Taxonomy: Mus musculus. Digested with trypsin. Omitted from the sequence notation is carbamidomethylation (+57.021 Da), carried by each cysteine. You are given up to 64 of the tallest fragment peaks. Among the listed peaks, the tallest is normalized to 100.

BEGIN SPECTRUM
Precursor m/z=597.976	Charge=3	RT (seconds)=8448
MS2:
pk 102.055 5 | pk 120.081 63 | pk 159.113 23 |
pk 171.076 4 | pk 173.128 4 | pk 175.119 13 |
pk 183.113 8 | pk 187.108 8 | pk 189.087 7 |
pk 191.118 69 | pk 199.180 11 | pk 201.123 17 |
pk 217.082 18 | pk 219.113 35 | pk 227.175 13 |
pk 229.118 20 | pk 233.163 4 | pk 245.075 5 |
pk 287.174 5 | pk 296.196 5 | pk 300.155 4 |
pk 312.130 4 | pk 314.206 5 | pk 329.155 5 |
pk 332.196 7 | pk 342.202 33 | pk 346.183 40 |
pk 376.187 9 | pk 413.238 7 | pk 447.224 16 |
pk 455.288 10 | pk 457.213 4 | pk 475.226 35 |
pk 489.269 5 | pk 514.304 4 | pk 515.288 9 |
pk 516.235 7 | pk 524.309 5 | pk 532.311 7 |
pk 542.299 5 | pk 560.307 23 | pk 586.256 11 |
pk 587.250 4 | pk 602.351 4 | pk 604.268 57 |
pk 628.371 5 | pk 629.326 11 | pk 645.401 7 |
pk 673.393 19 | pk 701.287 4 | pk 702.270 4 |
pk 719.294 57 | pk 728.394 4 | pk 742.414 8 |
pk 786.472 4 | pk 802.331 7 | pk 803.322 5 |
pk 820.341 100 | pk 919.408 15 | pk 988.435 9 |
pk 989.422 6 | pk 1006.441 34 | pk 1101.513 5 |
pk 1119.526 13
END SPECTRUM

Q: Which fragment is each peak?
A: Imm-E (102.055) | Imm-F (120.081) | SV-CO internal (159.113) | LS-CO internal (173.128) | y1 (175.119) | LS-H2O internal (183.113) | SV internal (187.108) | TD-CO internal (189.087) | a2 (191.118) | LL-CO internal (199.180) | LS internal (201.123) | TD internal (217.082) | b2 (219.113) | LL internal (227.175) | LD internal (229.118) | DE internal (245.075) | LLS-H2O internal (296.196) | LLS internal (314.206) | y3-NH3 (329.155) | b3 (332.196) | LDL internal (342.202) | y3 (346.183) | FLD internal (376.187) | b4 (447.224) | LDLL internal (455.288) | y4-H2O (457.213) | y4 (475.226) | FLDL internal (489.269) | a5 (532.311) | b5-H2O (542.299) | b5 (560.307) | y5-H2O (586.256) | y5 (604.268) | a6 (645.401) | b6 (673.393) | y6-H2O (701.287) | y6-NH3 (702.270) | y6 (719.294) | b7 (786.472) | y7-H2O (802.331) | y7-NH3 (803.322) | y7 (820.341) | y8 (919.408) | y9-H2O (988.435) | y9-NH3 (989.422) | y9 (1006.441) | y10-H2O (1101.513) | y10 (1119.526)

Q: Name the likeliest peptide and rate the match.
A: AFLDLLLSVTDEEGNR
Certainty: 0.99

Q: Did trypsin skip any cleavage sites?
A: None.